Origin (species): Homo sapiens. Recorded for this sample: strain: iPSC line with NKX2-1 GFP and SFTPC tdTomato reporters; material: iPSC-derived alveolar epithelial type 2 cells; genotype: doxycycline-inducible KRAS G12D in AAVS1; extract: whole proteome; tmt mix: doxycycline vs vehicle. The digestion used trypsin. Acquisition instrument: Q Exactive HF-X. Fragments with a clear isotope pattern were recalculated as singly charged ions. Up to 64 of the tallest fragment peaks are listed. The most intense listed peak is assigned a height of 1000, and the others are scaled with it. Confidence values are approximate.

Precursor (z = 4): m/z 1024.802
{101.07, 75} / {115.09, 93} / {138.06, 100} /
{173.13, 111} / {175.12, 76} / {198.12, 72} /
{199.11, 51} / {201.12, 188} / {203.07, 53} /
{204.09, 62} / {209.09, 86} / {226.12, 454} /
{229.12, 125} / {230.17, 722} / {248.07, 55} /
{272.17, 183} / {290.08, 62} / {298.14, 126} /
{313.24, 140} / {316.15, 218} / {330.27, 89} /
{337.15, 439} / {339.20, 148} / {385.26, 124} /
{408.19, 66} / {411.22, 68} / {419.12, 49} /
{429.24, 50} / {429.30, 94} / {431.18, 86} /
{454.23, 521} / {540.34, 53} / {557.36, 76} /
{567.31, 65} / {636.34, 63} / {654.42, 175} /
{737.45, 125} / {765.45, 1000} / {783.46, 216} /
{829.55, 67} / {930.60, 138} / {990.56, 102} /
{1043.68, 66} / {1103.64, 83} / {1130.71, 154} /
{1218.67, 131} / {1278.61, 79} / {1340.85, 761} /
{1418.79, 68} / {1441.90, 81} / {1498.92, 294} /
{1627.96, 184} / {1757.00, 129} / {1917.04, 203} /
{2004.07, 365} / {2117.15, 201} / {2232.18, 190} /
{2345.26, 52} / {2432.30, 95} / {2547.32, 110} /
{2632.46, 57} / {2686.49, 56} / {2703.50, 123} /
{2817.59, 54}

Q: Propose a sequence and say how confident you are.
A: EPQAK(tmt)PQLDLSIDSLDLSC(cam)EEGTPLSITSK(tmt)LPR (confident, 99%)

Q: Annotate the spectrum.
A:
101.07 → immonium Q
173.13 → internal LS-CO
175.12 → y1
198.12 → internal PQ-CO
199.11 → a2
201.12 → internal LS
203.07 → internal DS
209.09 → b2-H2O
226.12 → internal PQ
229.12 → internal LD
230.17 → intact tag
248.07 → internal SC(cam)
272.17 → y2
290.08 → internal C(cam)E
298.14 → internal DLS-H2O
316.15 → internal DLS
337.15 → b3-H2O
339.20 → internal PQL
385.26 → y3
408.19 → b4-H2O
419.12 → internal C(cam)EE
429.24 → internal LDLS
429.30 → internal AK(tmt)
431.18 → internal DSLD
454.23 → internal PQLD
557.36 → internal QAK(tmt)
567.31 → internal PQLDL
654.42 → internal PQAK(tmt)
765.45 → b5-H2O
783.46 → b5
829.55 → y5
930.60 → y6
990.56 → b7-H2O
1043.68 → y7
1103.64 → b8-H2O
1130.71 → y8
1218.67 → b9-H2O
1340.85 → y10
1418.79 → b11-H2O
1441.90 → y11
1498.92 → y12
1627.96 → y13
1757.00 → y14
1917.04 → y15
2004.07 → y16
2117.15 → y17
2232.18 → y18
2345.26 → y19
2432.30 → y20
2547.32 → y21

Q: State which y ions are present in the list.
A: y1, y2, y3, y5, y6, y7, y8, y10, y11, y12, y13, y14, y15, y16, y17, y18, y19, y20 and y21.

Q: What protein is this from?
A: Nuclear mitotic apparatus protein 1 (NUMA1, Q14980), residues 1711 to 1743.

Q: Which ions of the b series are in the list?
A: b5.

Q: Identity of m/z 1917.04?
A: The signal at m/z 1917.04 corresponds to y15, namely the last 15 residues (CEEGTPLSITSKLPR), charge 1+.